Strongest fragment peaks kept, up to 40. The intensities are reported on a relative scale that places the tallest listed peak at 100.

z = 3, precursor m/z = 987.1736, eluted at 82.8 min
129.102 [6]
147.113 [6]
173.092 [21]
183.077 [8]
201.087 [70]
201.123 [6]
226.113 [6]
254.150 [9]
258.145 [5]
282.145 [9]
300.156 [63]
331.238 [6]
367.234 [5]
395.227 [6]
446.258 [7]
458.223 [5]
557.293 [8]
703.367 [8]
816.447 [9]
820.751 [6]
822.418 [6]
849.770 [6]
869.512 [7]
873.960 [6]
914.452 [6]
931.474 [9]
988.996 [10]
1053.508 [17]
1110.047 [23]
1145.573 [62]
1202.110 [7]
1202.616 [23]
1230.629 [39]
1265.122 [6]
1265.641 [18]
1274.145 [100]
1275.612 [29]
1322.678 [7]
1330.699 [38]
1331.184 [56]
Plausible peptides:
1. EAVLSGIALEDDQREQFNKIEQDLAK | 99%
Molecular formula: C127H207N35O46
Calculated mass: 2958.4934 Da
Precursor mass error: +1.9 ppm
Explained intensity: 77%
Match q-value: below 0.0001
Source protein: oligopeptidase A (LOC101254150, A0A3Q7FYP5)
Protein positions: 248-273
Species: Solanum lycopersicum
Observed mass: 2958.499 Da
Stretches of unproven order: E1-A2, Q13-K19, E21-Q22, L24-A25
What each peak is:
y1-H2O 129.10
y1 147.11
a2 173.09
b2-H2O 183.08
b2 201.09
y2-NH3 201.12
internal-LSG 258.15
b3-H2O 282.15
b3 300.16
y3 331.24
b4-H2O 395.23
y4 446.26
b6 557.29
y6 703.37
y7 816.45
y14 2+ 873.96
y15 2+ 931.47
y16 2+ 989.00
y17 2+ 1053.51
y18 2+ 1110.05
y19 2+ 1145.57
y20 2+ 1202.11
y21 2+ 1230.63
y22-H2O 2+ 1265.12
y22-NH3 2+ 1265.64
y22 2+ 1274.15
y23 2+ 1330.70

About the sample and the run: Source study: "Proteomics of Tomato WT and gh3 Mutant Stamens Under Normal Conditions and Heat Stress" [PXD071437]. Sample origin: Solanum lycopersicum. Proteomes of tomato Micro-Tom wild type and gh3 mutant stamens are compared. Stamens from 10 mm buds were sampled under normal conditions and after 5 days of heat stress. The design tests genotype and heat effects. Sample conditions: strain: Micro-Tom; material: stamens from 10 mm floral buds. Protease for the digest: trypsin. Tandem mass spectra were obtained on Q Exactive.